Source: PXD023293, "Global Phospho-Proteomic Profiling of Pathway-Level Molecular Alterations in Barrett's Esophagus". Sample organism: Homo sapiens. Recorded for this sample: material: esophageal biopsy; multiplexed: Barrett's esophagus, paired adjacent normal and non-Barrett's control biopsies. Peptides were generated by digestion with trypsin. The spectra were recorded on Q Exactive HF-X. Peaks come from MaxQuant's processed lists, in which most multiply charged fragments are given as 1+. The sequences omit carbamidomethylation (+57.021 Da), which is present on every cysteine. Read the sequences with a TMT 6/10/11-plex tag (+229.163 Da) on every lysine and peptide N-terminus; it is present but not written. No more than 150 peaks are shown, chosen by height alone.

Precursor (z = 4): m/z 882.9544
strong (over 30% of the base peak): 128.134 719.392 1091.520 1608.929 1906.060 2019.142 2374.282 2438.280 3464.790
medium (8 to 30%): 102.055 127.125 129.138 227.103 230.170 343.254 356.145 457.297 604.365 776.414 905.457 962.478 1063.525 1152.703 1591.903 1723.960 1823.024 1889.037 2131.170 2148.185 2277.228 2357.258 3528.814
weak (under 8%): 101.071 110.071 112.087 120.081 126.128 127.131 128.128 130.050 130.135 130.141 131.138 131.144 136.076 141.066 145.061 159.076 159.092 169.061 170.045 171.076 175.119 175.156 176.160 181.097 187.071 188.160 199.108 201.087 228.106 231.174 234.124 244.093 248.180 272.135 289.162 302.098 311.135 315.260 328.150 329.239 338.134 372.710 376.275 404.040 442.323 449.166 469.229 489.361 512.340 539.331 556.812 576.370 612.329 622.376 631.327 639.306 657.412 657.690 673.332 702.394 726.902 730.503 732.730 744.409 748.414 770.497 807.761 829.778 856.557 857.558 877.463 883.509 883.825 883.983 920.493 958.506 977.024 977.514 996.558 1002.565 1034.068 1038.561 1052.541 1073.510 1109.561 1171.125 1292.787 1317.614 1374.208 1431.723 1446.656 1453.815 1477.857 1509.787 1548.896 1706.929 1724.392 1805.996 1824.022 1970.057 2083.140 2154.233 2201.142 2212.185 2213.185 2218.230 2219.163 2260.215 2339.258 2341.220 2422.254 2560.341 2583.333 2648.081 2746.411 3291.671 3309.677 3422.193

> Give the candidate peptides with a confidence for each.
- LNFN[Deamidated]GEGEPEELM[Oxidation]VDNWRPAQPLKNR: 0.99

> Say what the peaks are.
[(175.119, "y1"), (289.162, "y2"), (856.557, "y5"), (1152.703, "y8"), (1608.929, "y11"), (1723.960, "y12"), (1823.024, "y13"), (1970.057, "y14"), (2083.140, "y15"), (2212.185, "y16"), (2341.220, "y17"), (1171.125, "y17^2"), (2438.280, "y18"), (343.254, "b1"), (457.297, "b2"), (604.365, "b3"), (719.392, "b4"), (776.414, "b5"), (905.457, "b6"), (962.478, "b7"), (1091.520, "b8"), (1317.614, "b10"), (1446.656, "b11"), (272.135, "y2-NH3"), (1477.857, "y10-NH3"), (1591.903, "y11-NH3"), (1706.929, "y12-NH3"), (1805.996, "y13-NH3"), (1906.060, "y14-CH4SO"), (977.024, "y14-NH3^2"), (2019.142, "y15-CH4SO"), (2148.185, "y16-CH4SO"), (2277.228, "y17-CH4SO"), (2374.282, "y18-CH4SO"), (2560.341, "y20-CH4SO"), (2746.411, "y22-CH4SO"), (1073.510, "b8-H2O"), (315.260, "a1"), (576.370, "a3"), (748.414, "a5"), (877.463, "a6"), (1063.525, "a8"), (3528.814, "precursor"), (159.076, "int GE-CO"), (169.061, "int GE-H2O"), (187.071, "int GE"), (199.108, "int EP-CO"), (227.103, "int EP"), (244.093, "int GEG"), (302.098, "int N[Deamidated]GE"), (338.134, "int EPE-H2O"), (356.145, "int EPE"), (449.166, "int FN[Deamidated]GE"), (469.229, "int PEEL"), (101.071, "Q immonium"), (102.055, "E immonium"), (112.087, "R-NH3 immonium"), (120.081, "F immonium"), (159.092, "W immonium"), (230.170, "tag ion"), (126.128, "reporter"), (127.125, "reporter"), (127.131, "reporter"), (128.128, "reporter"), (128.134, "reporter"), (129.138, "reporter"), (130.135, "reporter"), (130.141, "reporter"), (131.138, "reporter"), (131.144, "reporter"), (228.106, "int EP 13C"), (231.174, "tag ion 13C"), (857.558, "y5 13C"), (1824.022, "y13 13C"), (2213.185, "y16 13C")]

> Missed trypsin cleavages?
n = 1; after K24.